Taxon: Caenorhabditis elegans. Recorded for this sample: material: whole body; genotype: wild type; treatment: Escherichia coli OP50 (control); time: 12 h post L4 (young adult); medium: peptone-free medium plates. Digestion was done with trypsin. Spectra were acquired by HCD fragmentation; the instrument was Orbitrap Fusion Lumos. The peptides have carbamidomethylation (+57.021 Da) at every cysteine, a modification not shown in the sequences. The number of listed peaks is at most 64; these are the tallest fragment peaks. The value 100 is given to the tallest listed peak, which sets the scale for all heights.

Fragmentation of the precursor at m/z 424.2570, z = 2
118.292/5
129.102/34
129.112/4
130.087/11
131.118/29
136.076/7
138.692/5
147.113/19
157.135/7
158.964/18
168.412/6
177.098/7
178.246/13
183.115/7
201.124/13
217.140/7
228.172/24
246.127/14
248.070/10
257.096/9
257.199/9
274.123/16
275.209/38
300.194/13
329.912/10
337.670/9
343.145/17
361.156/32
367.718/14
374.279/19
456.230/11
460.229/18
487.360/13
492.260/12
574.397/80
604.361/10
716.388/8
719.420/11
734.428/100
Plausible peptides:
1. LCSIVKK (confidence 99%)
PTMs: only the fixed ones; Theoretical neutral mass: 846.4997 Da; Mass error: -0.3 ppm; Backbone bonds with an ion: 6 of 6; Protein: Small ribosomal subunit protein eS1 (rps-3A, P48154); Taxon: Caenorhabditis elegans; Precursor neutral mass: 846.499 Da
Peaks accounted for:
734.428 → y6
574.397 → y5
275.209 → y2
129.102 → y1-H2O
361.156 → b3
228.172 → int. VK
374.279 → y3
147.113 → y1
343.145 → b3-H2O
274.123 → b2
367.718 → y6^2+
246.127 → a2
201.124 → int. SI
487.360 → y4
300.194 → int. SIV
456.230 → b4-H2O
130.087 → y1-NH3
248.070 → int. CS
257.199 → y2-H2O
183.115 → int. SI-H2O